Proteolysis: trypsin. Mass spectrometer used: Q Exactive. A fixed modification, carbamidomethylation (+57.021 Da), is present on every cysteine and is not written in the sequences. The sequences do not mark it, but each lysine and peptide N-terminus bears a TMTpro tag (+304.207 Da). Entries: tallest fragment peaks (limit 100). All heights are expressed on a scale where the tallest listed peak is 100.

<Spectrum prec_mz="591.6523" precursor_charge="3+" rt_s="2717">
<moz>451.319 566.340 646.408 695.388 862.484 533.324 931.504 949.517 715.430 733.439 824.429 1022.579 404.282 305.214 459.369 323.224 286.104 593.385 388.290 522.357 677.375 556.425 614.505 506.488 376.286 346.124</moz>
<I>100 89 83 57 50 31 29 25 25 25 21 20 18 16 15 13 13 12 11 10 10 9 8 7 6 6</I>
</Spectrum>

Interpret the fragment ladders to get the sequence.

The precursor m/z of 591.6523 at charge 3+ translates to a neutral mass of 1771.935 Da.

From a start of water plus a proton (19.018), the y ions read from the C-terminal end:
y1 451.319: +432.301 = K(+304.21)
y2 566.340: +115.021 = D
y3 695.388: +129.048 = E
y4 824.429: +129.041 = E
Remaining mass between the last y ion and MH+: 948.51 = residues not identified by this step

Stepping through the b ions from the N-terminus, beginning from a proton (1.007):
b1 404.282: +403.275 = V with the terminal +304.21
b2 533.324: +129.042 = E
b3 646.408: +113.084 = L/I
b4 733.439: +87.031 = S
b5 862.484: +129.045 = E
b6 949.517: +87.033 = S

VELSESEEDK matches; calculated mass 1771.934 Da. Note that the steps do not separate L from I.

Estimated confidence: 0.99
Explained peaks: 451.319 y1, 566.340 y2, 695.388 y3, 824.429 y4, 404.282 b1, 533.324 b2, 646.408 b3, 733.439 b4, 862.484 b5, 949.517 b6, 677.375 y3-H2O, 715.430 b4-H2O, 931.504 b6-H2O, 376.286 a1, 346.124 int ESE, 305.214 tag ion